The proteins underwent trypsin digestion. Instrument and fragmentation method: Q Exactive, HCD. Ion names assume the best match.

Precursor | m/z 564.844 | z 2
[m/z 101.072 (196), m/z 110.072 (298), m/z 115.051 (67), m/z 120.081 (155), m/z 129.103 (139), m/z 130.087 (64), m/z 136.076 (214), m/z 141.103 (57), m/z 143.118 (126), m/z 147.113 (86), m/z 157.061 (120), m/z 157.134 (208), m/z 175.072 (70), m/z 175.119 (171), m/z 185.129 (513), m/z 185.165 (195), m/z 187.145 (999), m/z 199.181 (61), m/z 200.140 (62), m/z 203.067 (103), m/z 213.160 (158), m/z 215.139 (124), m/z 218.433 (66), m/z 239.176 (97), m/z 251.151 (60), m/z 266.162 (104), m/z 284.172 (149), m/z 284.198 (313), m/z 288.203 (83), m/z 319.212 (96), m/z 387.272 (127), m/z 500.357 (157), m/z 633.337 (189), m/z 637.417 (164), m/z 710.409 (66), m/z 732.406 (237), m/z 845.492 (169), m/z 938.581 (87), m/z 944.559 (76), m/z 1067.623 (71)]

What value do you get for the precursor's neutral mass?
1127.673 Da [(m/z − 1.00728) × 2].

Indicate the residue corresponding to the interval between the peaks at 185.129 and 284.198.
The two peaks differ by 99.069; this matches valine (V), residue mass 99.068.

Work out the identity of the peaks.
110.072  imm H
120.081  imm F
129.103  y1-H2O
130.087  y1-NH3
147.113  y1
157.134  a2
185.129  b2
266.162  y2-H2O
284.172  y2
284.198  b3
633.337  y5
732.406  y6
845.492  y7
944.559  y8

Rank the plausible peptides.
LAVLVTTFHK
Certainty: 99%

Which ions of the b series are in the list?
b2 and b3.

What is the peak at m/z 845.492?
The ion at m/z 845.492 is y7, corresponding to the last 7 residues (LVTTFHK), charge 1+.

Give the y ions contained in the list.
y1, y2, y5, y6, y7 and y8.

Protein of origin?
Protein S100-A2 (S100A2, P29034), residues 10 to 19.